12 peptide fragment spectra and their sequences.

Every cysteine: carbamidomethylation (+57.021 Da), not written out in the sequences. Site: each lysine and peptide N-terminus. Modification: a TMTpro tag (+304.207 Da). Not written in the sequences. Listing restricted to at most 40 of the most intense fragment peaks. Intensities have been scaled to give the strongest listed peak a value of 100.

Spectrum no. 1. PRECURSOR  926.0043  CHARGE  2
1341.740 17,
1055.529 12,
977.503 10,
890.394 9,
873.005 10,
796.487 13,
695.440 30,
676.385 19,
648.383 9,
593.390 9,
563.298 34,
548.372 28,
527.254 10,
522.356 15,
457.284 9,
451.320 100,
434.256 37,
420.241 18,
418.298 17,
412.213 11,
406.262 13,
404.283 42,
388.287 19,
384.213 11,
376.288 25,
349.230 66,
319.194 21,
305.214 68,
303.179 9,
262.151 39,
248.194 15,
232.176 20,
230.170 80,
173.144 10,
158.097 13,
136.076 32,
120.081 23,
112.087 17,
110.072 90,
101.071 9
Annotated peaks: 120.08 = Imm-F; 136.08 = Imm-Y; 305.21 = cleaved tag; 406.26 = a1; 434.26 = b1; 451.32 = y1; 563.30 = b2; 648.38 = a3; 676.39 = b3; 695.44 = y3; 796.49 = y4; 1055.53 = b6
Best match: EEITYDTPFK
Reliability: very strong, 98%
Precursor mass error: -1.0 ppm | Share of listed intensity explained: 38% | Source protein: Galectin-8 (LGALS8, O00214) | Precursor neutral mass: 1849.994 Da

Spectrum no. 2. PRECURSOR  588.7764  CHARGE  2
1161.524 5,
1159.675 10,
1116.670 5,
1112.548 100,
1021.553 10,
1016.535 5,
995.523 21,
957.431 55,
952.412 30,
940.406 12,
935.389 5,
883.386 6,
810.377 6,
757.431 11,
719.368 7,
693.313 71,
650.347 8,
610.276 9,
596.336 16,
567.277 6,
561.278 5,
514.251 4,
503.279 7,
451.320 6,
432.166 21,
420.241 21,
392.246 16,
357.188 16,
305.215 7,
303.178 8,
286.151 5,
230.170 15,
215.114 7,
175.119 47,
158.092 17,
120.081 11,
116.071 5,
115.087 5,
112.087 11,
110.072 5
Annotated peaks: 112.09 = Imm-R-NH3; 120.08 = Imm-F; 158.09 = y1-NH3; 175.12 = y1; 215.11 = y2-NH3; 286.15 = y3-NH3; 303.18 = y3; 305.22 = cleaved tag; 392.25 = a1; 420.24 = b1; 503.28 = b2-CH4SO; 567.28 = b2; 610.28 = y5; 650.35 = b3-CH4SO; 693.31 = y6-CH4SO; 810.38 = b4-CH4SO
Best match: DM[Oxidation]FCAGR
Reliability: very strong, 98%
Precursor mass error: -0.5 ppm | Share of listed intensity explained: 40% | Source protein: T-complex protein 1 subunit eta (CCT7, Q99832) | Precursor neutral mass: 1175.538 Da

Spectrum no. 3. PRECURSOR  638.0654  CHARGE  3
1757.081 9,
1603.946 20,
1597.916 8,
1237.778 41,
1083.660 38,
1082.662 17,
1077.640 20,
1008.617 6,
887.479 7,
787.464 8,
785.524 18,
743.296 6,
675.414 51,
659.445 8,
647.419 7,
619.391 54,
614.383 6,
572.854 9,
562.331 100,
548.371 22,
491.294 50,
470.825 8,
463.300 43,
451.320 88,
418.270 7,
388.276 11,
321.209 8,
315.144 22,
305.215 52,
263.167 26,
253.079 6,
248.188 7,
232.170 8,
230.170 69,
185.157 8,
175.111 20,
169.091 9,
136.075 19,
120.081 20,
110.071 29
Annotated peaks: 305.22 = cleaved tag; 451.32 = y1; 463.30 = a1; 470.83 = y3 2+; 491.29 = b1; 562.33 = b2; 619.39 = y6 2+; 647.42 = a3; 675.41 = b3; 787.46 = int PAEGK; 1237.78 = y6
Best match: WAIPAEGKK
Reliability: strong, 95%
Precursor mass error: -1.0 ppm | Share of listed intensity explained: 52% | Source protein: Mitochondrial thiamine pyrophosphate carrier (SLC25A19, Q9HC21) | Precursor neutral mass: 1911.174 Da

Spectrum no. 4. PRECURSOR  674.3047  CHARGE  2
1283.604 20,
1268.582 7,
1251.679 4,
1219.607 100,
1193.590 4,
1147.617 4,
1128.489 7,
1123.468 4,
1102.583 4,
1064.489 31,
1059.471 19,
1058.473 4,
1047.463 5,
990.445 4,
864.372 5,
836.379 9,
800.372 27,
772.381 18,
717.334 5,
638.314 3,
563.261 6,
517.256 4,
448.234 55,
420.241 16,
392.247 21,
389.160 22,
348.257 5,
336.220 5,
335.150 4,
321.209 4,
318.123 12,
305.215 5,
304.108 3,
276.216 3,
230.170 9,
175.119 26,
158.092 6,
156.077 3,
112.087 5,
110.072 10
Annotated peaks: 112.09 = Imm-R-NH3; 158.09 = y1-NH3; 175.12 = y1; 305.22 = cleaved tag; 318.12 = y2-NH3; 335.15 = y2; 392.25 = a1; 420.24 = b1; 448.23 = y3; 563.26 = y4; 638.31 = b3; 717.33 = y6-CH4SO; 836.38 = b5-CH4SO; 864.37 = y7-CH4SO
Best match: DM[Oxidation]AM[Oxidation]DLCR
Reliability: very strong, 99%
Precursor mass error: -0.4 ppm | Share of listed intensity explained: 35% | Source protein: Multifunctional procollagen lysine hydroxylase and glycosyltransferase LH3 (PLOD3, O60568) | Precursor neutral mass: 1346.595 Da

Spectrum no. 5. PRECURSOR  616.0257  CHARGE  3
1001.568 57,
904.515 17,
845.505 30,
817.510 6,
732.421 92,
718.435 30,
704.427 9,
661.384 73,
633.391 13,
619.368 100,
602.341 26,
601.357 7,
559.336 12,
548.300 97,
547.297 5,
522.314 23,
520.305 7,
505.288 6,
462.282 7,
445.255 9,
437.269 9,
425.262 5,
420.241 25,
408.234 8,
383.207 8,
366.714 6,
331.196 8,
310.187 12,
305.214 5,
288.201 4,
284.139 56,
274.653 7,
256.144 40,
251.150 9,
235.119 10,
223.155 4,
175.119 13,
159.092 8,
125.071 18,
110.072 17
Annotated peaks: 110.07 = Imm-H; 159.09 = Imm-W; 175.12 = y1; 223.16 = int HL-CO; 235.12 = int PH; 251.15 = int HL; 256.14 = int PW-CO; 284.14 = int PW; 288.20 = y2; 305.21 = cleaved tag; 310.19 = y5 2+; 383.21 = int PWV; 408.23 = y3-NH3; 420.24 = b1; 425.26 = y3; 445.26 = int PPHL; 505.29 = y4-NH3; 520.31 = a2; 522.31 = y4; 548.30 = b2; 602.34 = y5-NH3; 619.37 = y5; 633.39 = a3; 661.38 = b3; 704.43 = a4; 718.44 = y6; 732.42 = b4; 817.51 = a5; 845.51 = b5; 904.52 = y7; 1001.57 = y8
Best match: DQLALPWVPPHLR
Reliability: very strong, 99%
Precursor mass error: -1.8 ppm | Share of listed intensity explained: 91% | Source protein: Coiled-coil domain-containing protein 22 (CCDC22, O60826) | Precursor neutral mass: 1845.055 Da

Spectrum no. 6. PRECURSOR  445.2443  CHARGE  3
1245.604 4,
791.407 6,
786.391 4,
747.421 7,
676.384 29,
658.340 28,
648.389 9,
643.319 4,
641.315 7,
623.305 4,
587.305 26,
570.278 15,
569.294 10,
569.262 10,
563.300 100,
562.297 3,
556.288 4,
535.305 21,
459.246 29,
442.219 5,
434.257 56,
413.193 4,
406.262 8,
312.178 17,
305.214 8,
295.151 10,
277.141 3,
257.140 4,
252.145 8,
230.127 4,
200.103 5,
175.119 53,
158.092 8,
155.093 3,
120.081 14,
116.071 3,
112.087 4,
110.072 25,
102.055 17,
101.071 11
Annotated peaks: 101.07 = Imm-Q; 102.06 = Imm-E; 110.07 = Imm-H; 112.09 = Imm-R-NH3; 120.08 = Imm-F; 158.09 = y1-NH3; 175.12 = y1; 200.10 = int AQ; 230.13 = y3 2+; 295.15 = y2-NH3; 305.21 = cleaved tag; 312.18 = y2; 406.26 = a1; 413.19 = int QFH; 434.26 = b1; 442.22 = y3-NH3; 459.25 = y3; 535.31 = a2; 563.30 = b2; 569.29 = y4-H2O; 570.28 = y4-NH3; 587.31 = y4; 641.32 = y5-NH3; 648.39 = a3; 658.34 = y5; 676.38 = b3; 747.42 = b4
Best match: EELAQFHR
Reliability: very strong, 99%
Precursor mass error: -0.0 ppm | Share of listed intensity explained: 90% | Source protein: NADPH--cytochrome P450 reductase (POR, P16435) | Precursor neutral mass: 1332.711 Da

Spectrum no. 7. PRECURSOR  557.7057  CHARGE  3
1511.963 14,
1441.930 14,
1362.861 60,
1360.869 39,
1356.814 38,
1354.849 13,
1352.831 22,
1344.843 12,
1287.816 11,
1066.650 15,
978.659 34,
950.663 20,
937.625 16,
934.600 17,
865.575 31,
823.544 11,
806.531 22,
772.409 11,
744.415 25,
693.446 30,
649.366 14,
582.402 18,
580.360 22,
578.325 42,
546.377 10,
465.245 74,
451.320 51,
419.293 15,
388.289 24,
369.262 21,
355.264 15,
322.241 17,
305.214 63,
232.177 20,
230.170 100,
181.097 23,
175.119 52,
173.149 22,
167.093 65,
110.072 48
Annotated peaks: 305.21 = cleaved tag; 369.26 = b1 2+; 451.32 = y1; 546.38 = b5 2+; 580.36 = y2; 693.45 = y3; 806.53 = y4; 865.58 = b3; 950.66 = a4; 978.66 = b4
Best match: KAGLLEK
Reliability: very strong, 99%
Precursor mass error: +2.4 ppm | Share of listed intensity explained: 26% | Source protein: Arginase-1 (ARG1, P05089) | Precursor neutral mass: 1670.095 Da

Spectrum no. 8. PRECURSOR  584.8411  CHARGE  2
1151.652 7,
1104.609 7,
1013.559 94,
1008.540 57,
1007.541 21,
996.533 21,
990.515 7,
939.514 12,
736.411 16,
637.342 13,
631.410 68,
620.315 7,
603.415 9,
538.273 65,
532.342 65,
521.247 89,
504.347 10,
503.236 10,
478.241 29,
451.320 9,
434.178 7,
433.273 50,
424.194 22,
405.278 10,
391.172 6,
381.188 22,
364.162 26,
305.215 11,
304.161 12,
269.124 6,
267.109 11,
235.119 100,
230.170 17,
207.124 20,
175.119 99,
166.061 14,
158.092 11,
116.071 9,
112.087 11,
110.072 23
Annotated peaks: 110.07 = Imm-H; 112.09 = Imm-R-NH3; 158.09 = y1-NH3; 175.12 = y1; 207.12 = int PH-CO; 235.12 = int PH; 267.11 = int HE; 304.16 = y2; 305.22 = cleaved tag; 364.16 = int PHE; 405.28 = a1; 424.19 = y3-NH3; 433.27 = b1; 504.35 = a2; 521.25 = y4-NH3; 532.34 = b2; 538.27 = y4; 603.42 = a3; 620.32 = y5-NH3; 631.41 = b3; 637.34 = y5; 736.41 = y6
Best match: QVVPHER
Reliability: very strong, 98%
Precursor mass error: -0.7 ppm | Share of listed intensity explained: 68% | Source protein: Laminin subunit alpha-5 (LAMA5, O15230) | Precursor neutral mass: 1167.668 Da

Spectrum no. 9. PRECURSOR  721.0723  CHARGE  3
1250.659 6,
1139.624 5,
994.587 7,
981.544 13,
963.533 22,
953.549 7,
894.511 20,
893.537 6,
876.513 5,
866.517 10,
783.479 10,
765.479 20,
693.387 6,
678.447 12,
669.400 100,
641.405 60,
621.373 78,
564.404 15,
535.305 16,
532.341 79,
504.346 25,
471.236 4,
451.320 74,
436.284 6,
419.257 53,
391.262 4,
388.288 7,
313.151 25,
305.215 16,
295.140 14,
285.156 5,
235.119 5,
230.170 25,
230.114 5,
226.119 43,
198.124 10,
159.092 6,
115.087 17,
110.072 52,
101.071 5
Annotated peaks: 101.07 = Imm-Q; 110.07 = Imm-H; 159.09 = Imm-W; 198.12 = int PQ-CO; 226.12 = int PQ; 230.11 = int TQ; 235.12 = int HP; 295.14 = int PQS-H2O; 305.22 = cleaved tag; 313.15 = int PQS; 391.26 = a1; 419.26 = b1; 451.32 = y1; 504.35 = a2; 532.34 = b2; 564.40 = y2; 641.41 = a3; 669.40 = b3; 678.45 = y3; 765.48 = y4; 866.52 = a5; 893.54 = y5; 894.51 = b5; 953.55 = a6; 963.53 = b6-H2O; 981.54 = b6; 994.59 = y6; 1250.66 = b8-H2O
Best match: NLHPQSWTQSNIK
Reliability: very strong, 99%
Precursor mass error: +0.6 ppm | Share of listed intensity explained: 79% | Source protein: Leucine--tRNA ligase, mitochondrial (LARS2, Q15031) | Precursor neutral mass: 2160.195 Da

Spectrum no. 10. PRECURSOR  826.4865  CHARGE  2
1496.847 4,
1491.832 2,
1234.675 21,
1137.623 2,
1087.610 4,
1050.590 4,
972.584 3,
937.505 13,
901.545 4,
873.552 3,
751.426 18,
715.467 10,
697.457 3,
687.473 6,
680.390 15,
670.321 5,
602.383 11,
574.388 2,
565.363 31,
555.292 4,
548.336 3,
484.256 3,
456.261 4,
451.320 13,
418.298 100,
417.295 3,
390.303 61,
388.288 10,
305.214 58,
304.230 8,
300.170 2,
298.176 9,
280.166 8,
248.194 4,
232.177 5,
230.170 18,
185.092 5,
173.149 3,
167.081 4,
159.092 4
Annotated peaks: 159.09 = Imm-W; 167.08 = int PS-H2O; 185.09 = int PS; 280.17 = int PSL-H2O; 298.18 = int PSL; 300.17 = int LW; 305.21 = cleaved tag; 390.30 = a1; 418.30 = b1; 451.32 = y1; 484.26 = int PSLW; 548.34 = y2-NH3; 555.29 = int PSLWA; 565.36 = y2; 574.39 = a3; 602.38 = b3; 670.32 = int PSLWAD; 680.39 = y3; 687.47 = a4; 697.46 = b4-H2O; 715.47 = b4; 751.43 = y4; 873.55 = a5; 901.55 = b5; 937.51 = y5; 972.58 = b6; 1050.59 = y6; 1087.61 = b7; 1137.62 = y7; 1234.68 = y8
Best match: LPSLWADNK
Reliability: very strong, 99%
Precursor mass error: -0.4 ppm | Share of listed intensity explained: 88% | Source protein: Carboxypeptidase D (CPD, O75976) | Precursor neutral mass: 1650.958 Da

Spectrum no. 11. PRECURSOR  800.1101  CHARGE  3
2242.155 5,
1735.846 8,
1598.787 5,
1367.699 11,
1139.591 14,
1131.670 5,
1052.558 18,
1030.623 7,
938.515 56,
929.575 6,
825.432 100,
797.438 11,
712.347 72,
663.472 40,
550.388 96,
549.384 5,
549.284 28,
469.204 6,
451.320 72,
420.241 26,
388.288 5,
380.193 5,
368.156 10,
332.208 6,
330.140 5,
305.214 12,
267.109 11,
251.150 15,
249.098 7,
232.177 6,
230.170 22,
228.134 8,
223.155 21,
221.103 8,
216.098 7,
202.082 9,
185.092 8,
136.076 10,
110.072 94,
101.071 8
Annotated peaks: 101.07 = Imm-Q; 110.07 = Imm-H; 136.08 = Imm-Y; 202.08 = int NS; 216.10 = int SQ; 223.16 = int HI-CO; 228.13 = int IN; 249.10 = int EH-H2O; 251.15 = int HI; 267.11 = int EH; 305.21 = cleaved tag; 330.14 = int NSQ; 368.16 = int TEH; 380.19 = int EHI; 420.24 = b1; 451.32 = y1; 469.20 = int TTEH; 549.28 = b2; 550.39 = y2; 663.47 = y3; 712.35 = b3; 797.44 = a4; 825.43 = b4; 929.58 = y5; 938.52 = b5; 1030.62 = y6; 1052.56 = b6; 1131.67 = y7; 1139.59 = b7; 1598.79 = b11; 1735.85 = b12
Best match: DEYLINSQTTEHIVK
Reliability: very strong, 99%
Precursor mass error: +2.0 ppm | Share of listed intensity explained: 91% | Source protein: Isoleucine--tRNA ligase, mitochondrial (IARS2, Q9NSE4) | Precursor neutral mass: 2397.308 Da

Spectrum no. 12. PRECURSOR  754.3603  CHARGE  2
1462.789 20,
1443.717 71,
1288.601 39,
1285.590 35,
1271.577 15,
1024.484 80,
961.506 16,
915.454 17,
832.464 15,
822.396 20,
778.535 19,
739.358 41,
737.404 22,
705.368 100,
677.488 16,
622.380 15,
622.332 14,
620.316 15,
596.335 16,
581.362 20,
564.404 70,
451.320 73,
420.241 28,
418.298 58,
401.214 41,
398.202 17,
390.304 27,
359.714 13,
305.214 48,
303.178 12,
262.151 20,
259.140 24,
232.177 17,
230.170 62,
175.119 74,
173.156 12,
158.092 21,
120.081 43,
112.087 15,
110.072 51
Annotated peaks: 112.09 = Imm-R-NH3; 120.08 = Imm-F; 158.09 = y1-NH3; 175.12 = y1; 259.14 = y2-NH3; 305.21 = cleaved tag; 420.24 = b1; 596.34 = a3; 622.33 = y5; 705.37 = y6-CH4SO; 739.36 = b4; 822.40 = b5-CH4SO; 1024.48 = y9-CH4SO
Best match: DGFDM[Oxidation]FAQTR
Reliability: strong, 90%
Precursor mass error: -2.5 ppm | Share of listed intensity explained: 39% | Source protein: TOM1-like protein 2 (TOM1L2, Q6ZVM7) | Precursor neutral mass: 1506.706 Da

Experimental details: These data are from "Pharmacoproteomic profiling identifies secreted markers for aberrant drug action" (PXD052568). This sample is of Homo sapiens origin. The study profiled the effects of 46 drugs and 8 tool compounds with different levels of liver-injury concern on the secretome of HepaRG hepatocyte-like cells, using TMT-based proteomics. Intracellular thermal proteome profiling was used to link dysregulated mechanisms to extracellular markers. Enzyme: trypsin.